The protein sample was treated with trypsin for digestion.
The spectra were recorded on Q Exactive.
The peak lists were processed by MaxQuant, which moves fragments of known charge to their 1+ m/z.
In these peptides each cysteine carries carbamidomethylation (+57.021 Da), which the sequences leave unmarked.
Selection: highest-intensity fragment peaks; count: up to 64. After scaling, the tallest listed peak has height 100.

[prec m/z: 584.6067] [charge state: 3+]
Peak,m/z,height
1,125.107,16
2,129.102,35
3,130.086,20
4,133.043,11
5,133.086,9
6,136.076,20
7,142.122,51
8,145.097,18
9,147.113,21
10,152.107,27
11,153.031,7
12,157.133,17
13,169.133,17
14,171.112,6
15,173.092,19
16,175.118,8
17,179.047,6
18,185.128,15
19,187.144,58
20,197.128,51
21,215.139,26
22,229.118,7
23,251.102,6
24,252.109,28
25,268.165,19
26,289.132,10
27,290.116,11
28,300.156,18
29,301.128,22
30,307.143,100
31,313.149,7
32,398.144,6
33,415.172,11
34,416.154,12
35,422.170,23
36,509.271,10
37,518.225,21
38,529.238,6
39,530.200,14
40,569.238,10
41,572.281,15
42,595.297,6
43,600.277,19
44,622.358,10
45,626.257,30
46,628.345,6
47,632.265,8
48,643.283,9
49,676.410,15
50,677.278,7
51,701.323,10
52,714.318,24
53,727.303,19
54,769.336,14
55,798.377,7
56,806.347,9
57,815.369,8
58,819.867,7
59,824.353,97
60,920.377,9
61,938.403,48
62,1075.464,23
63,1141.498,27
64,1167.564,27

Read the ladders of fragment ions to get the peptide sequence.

Precursor (3+) at m/z 584.6067: neutral mass 1750.798 Da.

Stepping through the y ions from the C-terminus, beginning from water plus a proton (19.018):
y1 147.113: +128.095 = K
y2 307.143: +160.030 = C(+57.02)
y3 422.170: +115.027 = tentatively D
y4 569.238: +147.068 = F
y5 626.257: +57.019 = G
y6 727.303: +101.046 = T
y7 824.353: +97.050 = P
y8 938.403: +114.050 = N
y9 1075.464: +137.061 = H
Final y -> MH+: 676.34 = a gap, left open

From these steps alone: (676.34 Da)HNPTGF(115.027 Da)CK.

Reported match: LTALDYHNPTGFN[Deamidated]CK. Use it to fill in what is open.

676.34: LTALDY, 676.343 by calculation
115.027: N[Deamidated], 115.027 by calculation
Total: 1750.798 Da calculated, 1750.798 Da from the precursor.

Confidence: 0.99
Ions assigned:
ion	m/z
y2	307.143
y7	824.353
a2	187.144
b2-18	197.128
y8	938.403
y1-18	129.102
y5	626.257
internal-HN	252.109
b2	215.139
y3	422.170
y9	1075.464
internal-YH	301.128
y1	147.113
internal-PTGFN[Deamidated]	518.225
Imm-Y	136.076
y1-17	130.086
b3-18	268.165
internal-TA	173.092
y6	727.303
internal-ALD	300.156
internal-TA-28	145.097
internal-AL-28	157.133
internal-AL	185.128
internal-DYHN	530.200
y13^2	769.336
internal-DYH	416.154
Imm-C(cam)	133.043
y2-17	290.116
internal-YHN	415.172
y2-18	289.132
y4	569.238
y7-18	806.347
internal-NPT	313.149
y11^2	677.278
y14^2	819.867
internal-LD	229.118
internal-LDYH	529.238